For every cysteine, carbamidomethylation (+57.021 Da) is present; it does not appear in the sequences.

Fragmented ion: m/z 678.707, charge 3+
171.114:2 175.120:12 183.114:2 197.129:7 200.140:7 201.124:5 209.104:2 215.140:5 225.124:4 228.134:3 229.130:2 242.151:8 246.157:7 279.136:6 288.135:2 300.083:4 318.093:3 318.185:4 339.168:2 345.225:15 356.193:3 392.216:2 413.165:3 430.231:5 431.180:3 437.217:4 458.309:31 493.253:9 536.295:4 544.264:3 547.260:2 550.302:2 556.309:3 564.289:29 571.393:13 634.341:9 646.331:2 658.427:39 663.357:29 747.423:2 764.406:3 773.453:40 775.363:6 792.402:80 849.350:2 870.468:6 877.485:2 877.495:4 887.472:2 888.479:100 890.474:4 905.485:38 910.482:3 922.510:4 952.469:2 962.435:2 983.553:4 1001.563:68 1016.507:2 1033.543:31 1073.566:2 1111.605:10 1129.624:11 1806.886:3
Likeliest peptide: NLQHAVELQIDDSLLVAR
How sure: confident, 99%
Other contenders: -
Modifications: none
Chemical formula: C88H148N26O29
Calculated monoisotopic mass: 2033.0906 Da
Intensity explained: 88%
Bonds covered: 16 of 17
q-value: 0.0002
Precursor neutral mass: 2033.099 Da
Order not shown by the fragments: N1-L2
Ions assigned: 171.114 [internal AV], 175.120 [y1], 183.114 [internal SL-H2O], 200.140 [a2], 201.124 [internal SL], 209.104 [internal HA], 228.134 [b2], 229.130 [y2-NH3], 242.151 [internal LQ], 246.157 [y2], 300.083 [internal DDS-H2O], 318.093 [internal DDS], 339.168 [b3-NH3], 345.225 [y3], 356.193 [b3], 431.180 [internal IDDS], 437.217 [internal HAVE], 458.309 [y4], 493.253 [b4], 536.295 [a5], 547.260 [b5-NH3], 556.309 [y10-H2O++], 564.289 [b5], 571.393 [y5], 646.331 [b6-NH3], 658.427 [y6], 663.357 [b6], 764.406 [a7], 773.453 [y7], 792.402 [b7], 870.468 [y8-H2O], 877.495 [a8], 887.472 [b8-H2O], 888.479 [y8], 905.485 [b8], 983.553 [y9-H2O], 1001.563 [y9], 1033.543 [b9], 1111.605 [y10-H2O], 1129.624 [y10]

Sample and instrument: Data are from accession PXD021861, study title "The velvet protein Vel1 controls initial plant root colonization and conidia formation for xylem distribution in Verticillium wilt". Sample: Verticillium dahliae JR2. The study characterises the four velvet proteins of the plant-pathogenic fungus Verticillium dahliae (Vel1, Vel2, Vel3, Vos1) in development, secondary metabolism and tomato infection. For the proteomics part, GFP-tagged velvet proteins were affinity-purified from vegetative mycelium with GFP-Trap beads and compared with free GFP and wild-type controls to find interaction partners. Recorded for this sample: strain: JR2; material: mycelium; medium: potato dextrose medium; time: 72 h growth; extract: GFP-Trap affinity pull-down. The digestion used trypsin. The experiment used Q Exactive HF as its mass spectrometer. Charge deconvolution was applied to those fragments whose charge was readable.